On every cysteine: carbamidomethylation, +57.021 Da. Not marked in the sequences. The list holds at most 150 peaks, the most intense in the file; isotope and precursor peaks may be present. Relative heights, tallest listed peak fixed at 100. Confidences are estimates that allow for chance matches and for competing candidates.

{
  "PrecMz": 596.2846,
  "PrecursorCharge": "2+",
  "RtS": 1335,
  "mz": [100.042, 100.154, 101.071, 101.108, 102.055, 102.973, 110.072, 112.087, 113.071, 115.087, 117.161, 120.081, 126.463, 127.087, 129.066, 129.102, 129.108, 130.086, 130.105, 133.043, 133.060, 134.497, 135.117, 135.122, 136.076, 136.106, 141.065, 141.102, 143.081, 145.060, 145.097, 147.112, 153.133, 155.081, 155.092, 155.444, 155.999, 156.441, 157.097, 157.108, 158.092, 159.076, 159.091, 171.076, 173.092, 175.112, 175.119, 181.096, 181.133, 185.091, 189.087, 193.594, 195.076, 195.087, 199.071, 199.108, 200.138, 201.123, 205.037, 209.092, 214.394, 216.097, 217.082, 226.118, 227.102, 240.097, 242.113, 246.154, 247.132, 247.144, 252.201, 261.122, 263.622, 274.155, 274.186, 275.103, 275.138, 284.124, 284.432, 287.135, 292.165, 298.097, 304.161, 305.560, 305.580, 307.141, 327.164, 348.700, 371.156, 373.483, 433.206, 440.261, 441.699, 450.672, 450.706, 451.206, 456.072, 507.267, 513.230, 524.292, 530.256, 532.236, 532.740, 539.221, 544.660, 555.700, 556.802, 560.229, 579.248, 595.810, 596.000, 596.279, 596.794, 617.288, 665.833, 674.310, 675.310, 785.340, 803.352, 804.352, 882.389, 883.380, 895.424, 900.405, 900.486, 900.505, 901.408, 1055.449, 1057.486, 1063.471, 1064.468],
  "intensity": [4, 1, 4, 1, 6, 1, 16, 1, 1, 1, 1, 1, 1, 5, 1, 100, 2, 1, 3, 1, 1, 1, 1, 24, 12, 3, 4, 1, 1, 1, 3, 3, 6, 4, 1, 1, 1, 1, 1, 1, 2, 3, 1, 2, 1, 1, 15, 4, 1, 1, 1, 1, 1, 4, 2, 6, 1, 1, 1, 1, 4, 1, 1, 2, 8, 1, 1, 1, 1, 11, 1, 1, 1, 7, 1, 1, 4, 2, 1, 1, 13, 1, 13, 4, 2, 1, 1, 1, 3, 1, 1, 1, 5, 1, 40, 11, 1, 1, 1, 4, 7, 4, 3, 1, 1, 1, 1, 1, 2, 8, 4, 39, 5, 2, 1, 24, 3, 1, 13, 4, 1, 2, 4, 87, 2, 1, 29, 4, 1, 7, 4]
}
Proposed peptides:
* KYPEGSPEER (very high, 99%)
Formula: C51H78N14O19
Calculated mass: 1190.5568 Da
Precursor error: -1.8 ppm
Matched intensity: 50%
Bonds covered: 9 of 9
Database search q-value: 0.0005
Source protein: Protein-glutamine gamma-glutamyltransferase 2 (Tgm2, P21981)
Location: 444-453
Taxon: Mus musculus
Cleavage: one end was not made by the enzyme
Order taken from the database: none
What each peak is:
| m/z | ion |
|---|---|
| 900.405 | y8 |
| 450.706 | y8^2 |
| 901.408 | y8 M+1 |
| 674.310 | y6 |
| 175.119 | y1 |
| 803.352 | y7 |
| 292.165 | b2 |
| 304.161 | y2 |
| 136.076 | imm. Y |
| 451.206 | y8^2 M+1 |
| 227.102 | internal PE |
| 1063.471 | y9 |
| 274.155 | b2-H2O |
| 530.256 | y4 |
| 199.108 | internal PE-CO |
| 102.055 | imm. E |
| 441.699 | y8-H2O^2 |
| 532.236 | y9^2 |
| 275.138 | b2-NH3 |
| 1064.468 | y9 M+1 |
| 804.352 | y7 M+1 |
| 675.310 | y6 M+1 |
| 371.156 | internal PEGS |
| 532.740 | y9^2 M+1 |
| 617.288 | y5 |
| 883.380 | y8-NH3 |
| 158.092 | y1-NH3 |
| 284.124 | internal PEG |
| 785.340 | y7-H2O |
| 882.389 | y8-H2O |
| 157.097 | internal SP-CO |
| 242.113 | internal GSP |
| 185.091 | internal SP |
| 209.092 | internal PE-H2O |
| 101.108 | a1 |
| 157.108 | y1-H2O |
| 112.087 | imm. R-NH3 |
| 145.060 | internal GS |
| 261.122 | internal YP |
| 287.135 | y2-NH3 |
| 513.230 | y4-NH3 |
| 433.206 | y3 |

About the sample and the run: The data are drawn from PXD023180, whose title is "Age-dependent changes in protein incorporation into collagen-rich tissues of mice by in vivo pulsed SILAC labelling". This sample is of Mus musculus origin. Sample details: treatment: pulsed SILAC heavy lysine diet. Proteins were proteolysed with trypsin. The fragmentation method was HCD.